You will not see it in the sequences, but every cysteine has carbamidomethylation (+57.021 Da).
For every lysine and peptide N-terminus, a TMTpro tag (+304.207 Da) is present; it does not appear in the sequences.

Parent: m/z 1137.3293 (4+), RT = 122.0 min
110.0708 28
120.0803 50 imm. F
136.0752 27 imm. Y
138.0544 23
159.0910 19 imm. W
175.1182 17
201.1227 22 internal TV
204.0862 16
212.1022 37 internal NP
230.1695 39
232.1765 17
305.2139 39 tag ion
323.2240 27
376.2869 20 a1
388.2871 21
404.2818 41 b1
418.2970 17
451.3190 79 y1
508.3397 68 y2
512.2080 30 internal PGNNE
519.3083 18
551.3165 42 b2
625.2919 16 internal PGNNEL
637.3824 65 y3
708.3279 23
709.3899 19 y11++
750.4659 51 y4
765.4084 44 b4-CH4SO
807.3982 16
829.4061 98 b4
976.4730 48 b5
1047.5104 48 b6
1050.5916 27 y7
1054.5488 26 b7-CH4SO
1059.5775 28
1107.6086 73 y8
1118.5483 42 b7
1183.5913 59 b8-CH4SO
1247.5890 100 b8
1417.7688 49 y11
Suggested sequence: VM(+15.99)YDFAAEPGNNELTVTEGEIITVTNPNVGGGWLEGK
Certainty: strong
Modifications: oxidation on M2; Elemental formula: C189[13C]14H315N45[15N]4O66S; Calculated mass: 4545.2871 Da; Matched intensity: 81%; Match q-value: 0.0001; Protein match: Sorting nexin-9 (Snx9, Q91VH2); Organism: Mus musculus; Measured neutral mass: 4545.288 Da

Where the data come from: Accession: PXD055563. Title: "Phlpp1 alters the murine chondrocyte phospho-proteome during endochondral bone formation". Source organism: Mus musculus. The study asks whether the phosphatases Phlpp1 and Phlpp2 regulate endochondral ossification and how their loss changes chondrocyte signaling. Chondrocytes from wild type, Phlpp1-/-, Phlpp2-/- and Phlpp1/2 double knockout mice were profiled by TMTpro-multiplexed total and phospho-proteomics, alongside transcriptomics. Protease used: trypsin. The mass spectrometer used for acquisition was Orbitrap Fusion Lumos.